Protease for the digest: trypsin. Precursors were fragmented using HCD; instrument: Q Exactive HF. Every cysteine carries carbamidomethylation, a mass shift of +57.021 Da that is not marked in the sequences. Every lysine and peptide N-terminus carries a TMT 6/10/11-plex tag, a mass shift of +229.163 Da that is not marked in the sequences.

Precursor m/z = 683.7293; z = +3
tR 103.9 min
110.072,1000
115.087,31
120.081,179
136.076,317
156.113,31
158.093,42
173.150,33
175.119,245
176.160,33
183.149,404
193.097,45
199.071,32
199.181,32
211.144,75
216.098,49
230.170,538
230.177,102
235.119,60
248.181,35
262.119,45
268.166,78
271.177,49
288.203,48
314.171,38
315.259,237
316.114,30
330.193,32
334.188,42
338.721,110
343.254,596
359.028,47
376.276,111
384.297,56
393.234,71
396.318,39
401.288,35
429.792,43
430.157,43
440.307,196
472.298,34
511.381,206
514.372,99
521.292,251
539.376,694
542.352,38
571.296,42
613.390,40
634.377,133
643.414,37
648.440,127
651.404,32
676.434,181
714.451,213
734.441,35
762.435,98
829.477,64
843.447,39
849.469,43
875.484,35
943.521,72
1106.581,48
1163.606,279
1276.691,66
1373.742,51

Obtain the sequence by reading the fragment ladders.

Since the precursor at m/z 683.7293 has charge 3+, its neutral mass is 2048.166 Da.

Start at 19.018 (water plus a proton) and follow the y series from the C-terminus:
y1 175.119: +156.101 = R
y2 288.203: +113.084 = L/I
y3 401.288: +113.085 = L/I
y4 514.372: +113.084 = L/I
y5 643.414: +129.042 = E
y6 714.451: +71.037 = A
y7 829.477: +115.026 = D
y8 943.521: +114.044 = N
y9 1106.581: +163.060 = Y
y10 1163.606: +57.025 = G
y11 1276.691: +113.085 = L/I
y12 1373.742: +97.051 = P
End of the y ladder to MH+: 675.43 = a gap, left open

b series, read from the N-terminus, beginning at a proton (1.007):
b1 343.254: +342.247 = L/I with the terminal +229.16
b2 440.307: +97.053 = P
b3 539.376: +99.069 = V
b4 676.434: +137.058 = H

Assigned peptide IPVHPIGYNDAEILLR, theoretical mass 2048.162 Da. The masses do not tell L from I, so that choice is not read from the ladders.

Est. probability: 0.99
Matched peaks: H immonium (110.072), b3 (539.376), b1 (343.254), tag ion (230.170), internal-PI-CO (183.149), Y immonium (136.076), y10 (1163.606), y1 (175.119), a1 (315.259), y6 (714.451), a3 (511.381), b2 (440.307), b4 (676.434), a4 (648.440), b4²⁺ (338.721), y4 (514.372), internal-PIG (268.166), internal-PI (211.144), y8 (943.521), y11 (1276.691), y7 (829.477), internal-HP (235.119), y12 (1373.742), y2-NH3 (271.177), y9 (1106.581), y2 (288.203), internal-NDAE (430.157), y1-NH3 (158.093), internal-PVH (334.188), internal-AEI (314.171), y5 (643.414), y3 (401.288), b7²⁺ (472.298), internal-DAE (316.114)